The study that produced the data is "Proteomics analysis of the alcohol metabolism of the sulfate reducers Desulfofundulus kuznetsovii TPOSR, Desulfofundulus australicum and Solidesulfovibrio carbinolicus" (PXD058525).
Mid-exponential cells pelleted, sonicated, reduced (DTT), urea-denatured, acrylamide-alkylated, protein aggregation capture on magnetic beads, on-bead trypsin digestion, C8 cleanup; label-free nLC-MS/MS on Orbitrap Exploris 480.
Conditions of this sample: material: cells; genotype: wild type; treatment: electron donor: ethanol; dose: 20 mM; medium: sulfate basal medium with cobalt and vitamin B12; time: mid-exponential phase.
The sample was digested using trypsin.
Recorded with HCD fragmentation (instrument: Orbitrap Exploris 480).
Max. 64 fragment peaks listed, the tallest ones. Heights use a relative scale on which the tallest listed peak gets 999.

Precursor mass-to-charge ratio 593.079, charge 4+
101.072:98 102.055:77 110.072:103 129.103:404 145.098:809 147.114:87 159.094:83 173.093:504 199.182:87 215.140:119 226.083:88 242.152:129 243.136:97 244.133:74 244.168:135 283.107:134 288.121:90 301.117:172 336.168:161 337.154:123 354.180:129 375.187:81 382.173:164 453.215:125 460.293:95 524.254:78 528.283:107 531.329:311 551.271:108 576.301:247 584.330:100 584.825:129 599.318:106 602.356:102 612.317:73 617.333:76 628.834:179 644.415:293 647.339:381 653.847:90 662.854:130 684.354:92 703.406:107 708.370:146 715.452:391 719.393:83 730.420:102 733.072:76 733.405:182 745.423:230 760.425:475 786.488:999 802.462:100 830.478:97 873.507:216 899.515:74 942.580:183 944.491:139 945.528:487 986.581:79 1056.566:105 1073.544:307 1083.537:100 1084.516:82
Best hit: TATGEIGHLPYDKLIIATGSSPK
How sure: 90%
Lower-ranked matches: -
Mods: none | Elemental formula: C106H173N27O34 | Theoretical neutral mass: 2368.2638 Da | Backbone bonds with an ion: 9 of 22 | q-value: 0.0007 | Protein match: Pyridine nucleotide-disulfide oxidoreductase (C3Y92_12115, A0A4P6HL50) | Position in protein: 104-126 | Measured neutral mass: 2368.287 Da
Fragment ions: 145.098 [a2], 173.093 [b2], 760.425 [y8], 129.103 [y1-H2O], 647.339 [y7], 576.301 [y6], 745.423 [y14++], 873.507 [y9], 733.405 [y21+++ isotope], 244.168 [y2], 110.072 [H immonium], 730.420 [int(PYDKLI)], 288.121 [int(TGE)], 147.114 [y1], 375.187 [b8-H2O++], 986.581 [y10], 102.055 [E immonium], 617.333 [int(PYDKL)], 733.072 [y21+++]
Likely interfering peptide: ENGVAALATAIR, 2+, precursor 593.34. Ions: 301.117 [b3], 460.293 [y4], 531.329 [y5], 644.415 [y6], 715.452 [y7], 786.488 [y8], 942.580 [y10]